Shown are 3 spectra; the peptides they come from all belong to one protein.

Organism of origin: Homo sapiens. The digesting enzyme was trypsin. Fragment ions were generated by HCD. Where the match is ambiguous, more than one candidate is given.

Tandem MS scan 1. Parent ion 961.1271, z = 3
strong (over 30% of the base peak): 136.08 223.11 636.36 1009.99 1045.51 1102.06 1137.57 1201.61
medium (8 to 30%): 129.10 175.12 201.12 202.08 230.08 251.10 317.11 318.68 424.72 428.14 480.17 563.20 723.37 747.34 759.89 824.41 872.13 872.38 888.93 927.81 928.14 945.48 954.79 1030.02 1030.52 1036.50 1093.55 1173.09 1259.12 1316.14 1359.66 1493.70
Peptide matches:
- YSNDGAALAELEEQAASANKPN[+0.9840]FRGTR, probability 99%
Matched peaks: 136.08 -> immonium Y, 175.12 -> y1, 202.08 -> SN internal, 223.11 -> a2, 230.08 -> ND internal, 251.10 -> b2, 317.11 -> SND internal, 318.68 -> y5(2+), 424.72 -> y7(2+), 480.17 -> b4, 636.36 -> y5, 759.89 -> y14(2+), 824.41 -> y15(2+), 888.93 -> y16(2+), 945.48 -> y17(2+), 1009.99 -> y18(2+), 1036.50 -> y19-H2O(2+), 1045.51 -> y19(2+), 1093.55 -> y20-NH3(2+), 1102.06 -> y20(2+), 1137.57 -> y21(2+), 1173.09 -> y22(2+), 1201.61 -> y23(2+), 1259.12 -> y24(2+), 1316.14 -> y25(2+), 1359.66 -> y26(2+)

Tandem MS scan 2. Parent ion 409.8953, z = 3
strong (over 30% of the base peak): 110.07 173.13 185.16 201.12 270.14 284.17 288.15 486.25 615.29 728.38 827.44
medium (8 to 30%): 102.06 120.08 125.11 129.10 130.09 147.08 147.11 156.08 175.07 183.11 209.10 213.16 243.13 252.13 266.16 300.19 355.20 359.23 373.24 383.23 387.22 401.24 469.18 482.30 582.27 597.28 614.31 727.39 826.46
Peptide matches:
- LSSLVIQ[+0.9840]MAHK, probability 98%
Matched peaks: 110.07 -> immonium H, 129.10 -> y1-H2O, 130.09 -> y1-NH3, 147.08 -> SS-CO internal, 147.11 -> y1, 173.13 -> a2, 175.07 -> SS internal, 183.11 -> b2-H2O, 185.16 -> LV-CO internal, 201.12 -> b2, 209.10 -> AH internal, 213.16 -> LV internal, 243.13 -> IQ[+0.9840] internal, 266.16 -> y2-H2O, 270.14 -> b3-H2O, 284.17 -> y2, 288.15 -> b3, 300.19 -> SLV internal, 355.20 -> y3, 373.24 -> a4, 383.23 -> b4-H2O, 387.22 -> SSLV internal, 401.24 -> b4, 482.30 -> b5-H2O, 486.25 -> y4, 615.29 -> y5, 728.38 -> y6, 827.44 -> y7

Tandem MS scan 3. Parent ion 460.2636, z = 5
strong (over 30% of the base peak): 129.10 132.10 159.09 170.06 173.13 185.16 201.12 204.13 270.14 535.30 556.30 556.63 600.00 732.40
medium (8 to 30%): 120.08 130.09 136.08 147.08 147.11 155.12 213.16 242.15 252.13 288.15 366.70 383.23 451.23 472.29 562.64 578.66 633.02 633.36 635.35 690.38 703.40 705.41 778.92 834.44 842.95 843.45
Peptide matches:
- LSSLVIQM[+15.9949]AHKEIKEKLEGK, probability 99%
Matched peaks: 129.10 -> y1-H2O, 130.09 -> y1-NH3, 147.11 -> y1, 173.13 -> a2, 201.12 -> b2, 204.13 -> y2, 270.14 -> b3-H2O, 288.15 -> b3, 383.23 -> b4-H2O, 600.00 -> y15(3+), 633.02 -> y16(3+), 633.36 -> y16(3+) iso1, 703.40 -> y6, 705.41 -> y12(2+), 778.92 -> y13(2+), 834.44 -> y14-NH3(2+), 842.95 -> y14(2+), 843.45 -> y14(2+) iso1

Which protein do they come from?
A-kinase anchor protein 4 (AKAP4, Q5JQC9).

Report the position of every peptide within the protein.
LSSLVIQMAHK (224-234), LSSLVIQMAHKEIKEKLEGK (224-243), YSNDGAALAELEEQAASANKPNFRGTR (714-740).

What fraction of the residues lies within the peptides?
Of 854 residues, they cover 47 (6%).